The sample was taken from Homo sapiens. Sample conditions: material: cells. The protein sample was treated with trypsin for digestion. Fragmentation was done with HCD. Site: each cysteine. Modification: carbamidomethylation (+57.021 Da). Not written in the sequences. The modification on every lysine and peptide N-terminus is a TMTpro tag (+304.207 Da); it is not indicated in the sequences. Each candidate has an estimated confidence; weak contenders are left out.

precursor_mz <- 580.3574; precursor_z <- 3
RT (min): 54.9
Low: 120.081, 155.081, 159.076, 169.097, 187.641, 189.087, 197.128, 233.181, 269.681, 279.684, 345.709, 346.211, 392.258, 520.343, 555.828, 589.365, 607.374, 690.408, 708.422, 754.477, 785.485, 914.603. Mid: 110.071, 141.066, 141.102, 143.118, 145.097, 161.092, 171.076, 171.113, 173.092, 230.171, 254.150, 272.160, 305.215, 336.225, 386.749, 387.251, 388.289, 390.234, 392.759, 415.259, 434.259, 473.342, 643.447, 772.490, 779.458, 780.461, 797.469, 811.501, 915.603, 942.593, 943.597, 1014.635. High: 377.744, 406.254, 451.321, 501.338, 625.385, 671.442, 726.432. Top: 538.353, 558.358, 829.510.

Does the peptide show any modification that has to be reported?
No, none.

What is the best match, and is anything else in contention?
{"PVGLTGLATSSK": "99%"}

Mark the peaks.
internal TG-H2O 141.066
internal GL-CO 143.118
internal AT-CO 145.097
internal AT-H2O 155.081
internal TG 159.076
internal TS-CO 161.092
internal TS-H2O 171.076
internal GL 171.113
internal AT 173.092
internal TS 189.087
internal GLT-H2O 254.150
y2 2+ 269.681
internal GLT 272.160
intact tag 305.215
y5-H2O 2+ 390.234
y1 451.321
a2 473.342
b2 501.338
y2-H2O 520.343
y2 538.353
b3 558.358
y3-H2O 607.374
y3 625.385
a4 643.447
b4 671.442
y4-H2O 708.422
y4 726.432
b5-H2O 754.477
b5 772.490
y5-H2O 779.458
y5 797.469
b6-H2O 811.501
b6 829.510
a7 914.603
b7 942.593